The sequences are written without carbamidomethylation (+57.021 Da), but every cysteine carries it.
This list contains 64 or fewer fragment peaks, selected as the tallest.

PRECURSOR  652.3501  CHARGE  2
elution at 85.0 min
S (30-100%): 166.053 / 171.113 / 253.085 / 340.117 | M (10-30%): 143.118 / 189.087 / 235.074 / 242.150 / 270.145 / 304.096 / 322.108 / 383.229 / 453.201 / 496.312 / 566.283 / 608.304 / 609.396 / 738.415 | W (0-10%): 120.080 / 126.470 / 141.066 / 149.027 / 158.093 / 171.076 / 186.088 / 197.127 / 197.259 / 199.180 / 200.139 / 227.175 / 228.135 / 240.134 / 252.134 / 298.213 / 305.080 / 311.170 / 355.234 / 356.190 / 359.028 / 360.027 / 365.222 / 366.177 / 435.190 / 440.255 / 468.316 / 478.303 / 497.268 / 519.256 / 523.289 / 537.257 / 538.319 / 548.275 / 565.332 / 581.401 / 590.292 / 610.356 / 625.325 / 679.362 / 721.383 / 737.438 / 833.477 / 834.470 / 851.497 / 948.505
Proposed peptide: GLANPTALLLSSM[Oxidation]
Estimated confidence: 99%
Mods: oxidation on M13
Chemical formula: C56H98N14O19S
Precursor mass error: +0.2 ppm
Cleavages seen: 9 of 12
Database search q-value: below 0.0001
Termini: one end was not made by the enzyme
Peak annotations: {"y1+": 166.053, "y2+": 253.085, "y3+": 340.117, "b2+": 171.113, "a2+": 143.118, "int(PTALL)": 496.312, "int(PTAL)": 383.229, "b3+": 242.150, "y4+": 453.201, "y5+": 566.283, "y3-H2O+": 322.108, "y2-H2O+": 235.074, "y2-CH4SO+": 189.087, "int(PTALLL)": 609.396, "int(PTA)": 270.145, "b8+": 738.415, "b7-NH3+": 608.304, "int(AN)": 186.088, "b9+": 851.497, "b8-NH3+": 721.383, "b4+": 356.190, "int(LL)": 227.175, "y9+": 948.505, "int(PTA-H2O)": 252.134, "b7+": 625.325, "y4-H2O+": 435.190, "int(ALL)": 298.213, "int(AN-CO)": 158.093, "y6+": 679.362, "int(LL-CO)": 199.180, "y5-H2O+": 548.275, "b9-NH3+": 834.470}

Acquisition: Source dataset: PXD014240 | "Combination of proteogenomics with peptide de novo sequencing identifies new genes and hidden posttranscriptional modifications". The analysed material came from Sordaria macrospora. Recorded for this sample: strain: R19027 (wild type); genotype: wild type; genome: PRJNA391581; material: mycelium; time: 7 days; medium: BMM liquid medium; method: trypsin digestion, pH 8. Enzyme used for proteolysis: trypsin.